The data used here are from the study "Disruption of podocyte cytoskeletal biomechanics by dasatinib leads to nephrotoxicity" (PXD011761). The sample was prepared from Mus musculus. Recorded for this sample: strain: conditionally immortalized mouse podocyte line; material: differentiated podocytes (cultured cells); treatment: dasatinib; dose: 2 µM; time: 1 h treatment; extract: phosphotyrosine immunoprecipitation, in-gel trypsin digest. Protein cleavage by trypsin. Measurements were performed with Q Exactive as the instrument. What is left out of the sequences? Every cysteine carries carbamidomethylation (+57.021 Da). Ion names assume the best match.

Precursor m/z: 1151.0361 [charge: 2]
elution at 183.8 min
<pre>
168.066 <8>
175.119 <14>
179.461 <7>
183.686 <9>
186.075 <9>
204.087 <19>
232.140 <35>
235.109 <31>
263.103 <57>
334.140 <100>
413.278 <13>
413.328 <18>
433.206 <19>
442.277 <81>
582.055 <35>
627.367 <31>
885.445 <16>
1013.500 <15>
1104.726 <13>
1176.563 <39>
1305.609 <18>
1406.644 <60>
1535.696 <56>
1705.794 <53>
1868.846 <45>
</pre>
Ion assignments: y1 at 175.119 | y2 at 232.140 | y4 at 442.277 | y8 at 885.445 | y9 at 1013.500 | y10 at 1176.563 | y11 at 1305.609 | y12 at 1406.644 | y13 at 1535.696 | y15 at 1705.794 | y16 at 1868.846 | b2 at 263.103 | b3 at 334.140 | b4 at 433.206 | a2 at 235.109
Rank 1: DFAVYGLETEYQEEGQPLGR
Confidence in the match: 0.99
Not ruled out: none close
Monoisotopic mass: 2300.0597 Da
Mass error: -0.9 ppm
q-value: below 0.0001
From protein: SUN domain-containing protein 1 (Sun1, Q9D666)
Protein positions: 841-860
Order not shown by the fragments: D1-F2, G6-L7, E13-Q16, P17-L18